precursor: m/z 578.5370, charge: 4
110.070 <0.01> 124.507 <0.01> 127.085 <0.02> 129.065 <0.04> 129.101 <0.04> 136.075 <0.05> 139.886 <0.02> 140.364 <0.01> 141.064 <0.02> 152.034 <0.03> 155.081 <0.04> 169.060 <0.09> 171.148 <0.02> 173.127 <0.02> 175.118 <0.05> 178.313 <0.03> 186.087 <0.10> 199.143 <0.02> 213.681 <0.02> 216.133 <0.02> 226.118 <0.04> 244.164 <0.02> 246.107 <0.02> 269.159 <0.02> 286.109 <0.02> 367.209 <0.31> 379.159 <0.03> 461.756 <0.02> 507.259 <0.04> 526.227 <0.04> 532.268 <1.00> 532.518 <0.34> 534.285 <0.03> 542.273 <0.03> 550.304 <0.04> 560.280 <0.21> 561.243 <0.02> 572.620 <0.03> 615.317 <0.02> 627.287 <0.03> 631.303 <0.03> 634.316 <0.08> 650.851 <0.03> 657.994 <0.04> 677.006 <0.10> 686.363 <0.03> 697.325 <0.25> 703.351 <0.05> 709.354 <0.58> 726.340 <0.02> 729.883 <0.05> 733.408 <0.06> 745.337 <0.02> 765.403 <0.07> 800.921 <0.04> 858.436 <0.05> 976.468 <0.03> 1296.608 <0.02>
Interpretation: GQPGAGQDAASAAGARPDPFASRR
Reliability: near certain
Other possibilities: none found
PTMs: none
Chemical formula: C95H151N35O33
Monoisotopic mass: 2310.1214 Da
Precursor error: -1.1 ppm
Neutral mass: 2310.119 Da
Stretches of unproven order: G1-Q2, G6-Q7, G14-D18, P19-R23
Ion assignments:
ion	m/z
b2-NH3	169.060
y1	175.118
b2	186.087
PGA internal	226.118
y6++	367.209
PGAGQD internal	526.227
y22++++	532.268
y22++++ M+1	532.518
y16+++	534.285
y17+++	572.620
y11++	615.317
y19+++	634.316
y12++	650.851
y20+++	657.994
y21+++	677.006
y13++	686.363
y22+++	709.354
y14++	729.883
y6	733.408
y15++	765.403
y16++	800.921
y17++	858.436

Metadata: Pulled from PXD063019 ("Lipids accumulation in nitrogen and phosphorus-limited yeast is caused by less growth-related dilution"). Species listed for the study: Yarrowia lipolytica and Rhodotorula toruloides. Sample details: strain: IFO0880; material: cells; method: label-free data-dependent acquisition, Orbitrap Fusion Lumos. Digestion protease: trypsin. The fragments were produced by HCD.